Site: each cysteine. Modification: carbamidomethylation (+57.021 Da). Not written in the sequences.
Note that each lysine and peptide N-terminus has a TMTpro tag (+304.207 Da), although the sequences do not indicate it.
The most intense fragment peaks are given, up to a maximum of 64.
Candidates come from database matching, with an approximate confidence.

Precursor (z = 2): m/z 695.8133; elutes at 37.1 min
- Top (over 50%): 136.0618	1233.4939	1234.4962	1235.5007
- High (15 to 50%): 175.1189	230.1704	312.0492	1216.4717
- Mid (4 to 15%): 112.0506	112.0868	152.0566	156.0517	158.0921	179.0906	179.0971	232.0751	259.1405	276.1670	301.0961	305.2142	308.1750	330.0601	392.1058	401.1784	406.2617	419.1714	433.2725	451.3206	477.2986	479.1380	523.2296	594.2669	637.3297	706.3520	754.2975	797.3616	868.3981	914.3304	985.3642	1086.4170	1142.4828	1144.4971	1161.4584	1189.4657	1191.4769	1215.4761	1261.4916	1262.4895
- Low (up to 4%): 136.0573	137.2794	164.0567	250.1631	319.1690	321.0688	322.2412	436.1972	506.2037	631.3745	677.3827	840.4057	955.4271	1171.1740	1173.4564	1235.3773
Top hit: TACCASCTR [very strong, 99%]
Modified residues: only the fixed ones | Monoisotopic mass: 1389.6124 Da | Precursor error: -0.2 ppm | Share of listed intensity explained: 21% | Backbone bonds with an ion: 8 of 8 | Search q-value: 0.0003 | Protein's organism: Homo sapiens | Observed mass: 1389.612 Da
Ions assigned: 112.0868: immonium R-NH3 | 158.0921: y1-NH3 | 175.1189: y1 | 259.1405: y2-NH3 | 276.1670: y2 | 305.2142: intact tag | 406.2617: b1 | 419.1714: y3-NH3 | 436.1972: y3 | 477.2986: b2 | 506.2037: y4-NH3 | 523.2296: y4 | 594.2669: y5 | 637.3297: b3 | 754.2975: y6 | 797.3616: b4 | 840.4057: a5 | 868.3981: b5 | 914.3304: y7 | 955.4271: b6 | 985.3642: y8

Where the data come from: The sample was prepared from Homo sapiens. Proteolytic enzyme: trypsin. Fragmentation: HCD; instrument: Orbitrap Exploris 480.